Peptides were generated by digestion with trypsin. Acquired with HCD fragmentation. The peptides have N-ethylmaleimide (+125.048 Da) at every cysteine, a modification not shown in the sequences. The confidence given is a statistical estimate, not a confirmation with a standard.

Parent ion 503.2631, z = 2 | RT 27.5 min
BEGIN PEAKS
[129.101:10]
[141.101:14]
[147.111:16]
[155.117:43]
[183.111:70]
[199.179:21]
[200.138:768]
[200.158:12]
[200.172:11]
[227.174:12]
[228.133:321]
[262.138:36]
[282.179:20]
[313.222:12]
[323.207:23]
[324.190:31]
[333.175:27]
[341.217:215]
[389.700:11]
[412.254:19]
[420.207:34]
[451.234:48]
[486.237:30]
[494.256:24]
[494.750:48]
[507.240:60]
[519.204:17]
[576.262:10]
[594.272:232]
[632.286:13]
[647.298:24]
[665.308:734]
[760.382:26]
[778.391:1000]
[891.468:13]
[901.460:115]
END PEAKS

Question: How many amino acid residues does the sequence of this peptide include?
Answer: 10 residues in total.

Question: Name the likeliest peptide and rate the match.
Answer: NLLASSSADK, probability 99%

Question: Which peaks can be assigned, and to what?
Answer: 147.111 y_1 +K, 262.138 y_2 +D, 333.175 y_3 +A, 420.207 y_4 +S, 507.240 y_5 +S, 594.272 y_6 +S, 665.308 y_7 +A, 778.391 y_8 +L, 389.700 y_8^2, 891.468 y_9 +L, 228.133 b_2 +NL, 341.217 b_3 +L, 412.254 b_4 +A, 129.101 y_1-18, 576.262 y_6-18, 647.298 y_7-18, 760.382 y_8-18, 323.207 b_3-18, 324.190 b_3-17, 200.138 a_2, 313.222 a_3, 494.256 precursor-18^2, 494.750 precursor-17^2, 199.179 int. LL-28, 227.174 int. LL

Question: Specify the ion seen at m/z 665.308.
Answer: That peak, m/z 665.308, is y_7: the last 7 residues (ASSSADK), charge 1+.

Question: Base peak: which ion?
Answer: m/z 778.391 is assigned as y_8, that is, the last 8 residues (LASSSADK), charge 1+.

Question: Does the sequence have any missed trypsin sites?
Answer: There are none.